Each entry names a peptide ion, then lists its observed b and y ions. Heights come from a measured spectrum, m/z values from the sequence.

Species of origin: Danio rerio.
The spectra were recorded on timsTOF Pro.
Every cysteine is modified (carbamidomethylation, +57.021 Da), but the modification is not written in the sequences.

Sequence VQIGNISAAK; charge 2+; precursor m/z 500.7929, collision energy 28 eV
218.150: 71 [y2]
228.134: 47 [b2]
289.187: 21 [y3]
341.218: 7 [b3]
376.219: 74 [y4]
398.240: 17 [b4]
489.303: 55 [y5]
512.283: 36 [b5]
603.346: 7 [y6]
660.367: 100 [y7]
712.399: 24 [b7]
773.452: 76 [y8]
783.436: 10 [b8]
901.510: 46 [y9]

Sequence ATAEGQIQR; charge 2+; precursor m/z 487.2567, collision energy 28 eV
303.178: 53 [y2]
373.172: 25 [b4]
416.262: 81 [y3]
544.320: 11 [y4]
558.252: 31 [b6]
601.342: 100 [y5]
730.384: 42 [y6]
801.421: 52 [y7]
902.469: 67 [y8]

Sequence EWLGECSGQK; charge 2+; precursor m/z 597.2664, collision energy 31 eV
316.129: 63 [b2]
419.225: 46 [y4]
486.235: 8 [b4]
579.255: 32 [y5]
615.277: 28 [b5]
708.298: 29 [y6]
765.320: 100 [y7]
878.404: 50 [y8]

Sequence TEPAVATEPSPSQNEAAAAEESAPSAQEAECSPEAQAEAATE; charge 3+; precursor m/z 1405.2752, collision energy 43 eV
249.108: 38 [y2]
320.145: 34 [y3]
328.150: 48 [b3]
391.182: 59 [y4]
399.187: 100 [b4]
498.256: 33 [b5]
520.225: 47 [y5]
569.293: 58 [b6]
591.262: 24 [y6]
670.341: 42 [b7]
719.321: 40 [y7]
790.358: 49 [y8]
799.383: 85 [b8]
896.436: 73 [b9]
983.468: 35 [b10]
1016.453: 11 [y10]
1103.485: 15 [y11]
1295.611: 21 [b13]
1409.654: 11 [b14]
1592.638: 24 [y15]

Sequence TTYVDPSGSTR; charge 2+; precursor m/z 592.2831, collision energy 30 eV
363.199: 56 [y3]
366.166: 24 [b3]
420.220: 55 [y4]
465.234: 39 [b4]
580.261: 33 [b5]
604.305: 100 [y6]
719.332: 42 [y7]
818.400: 47 [y8]
981.464: 26 [y9]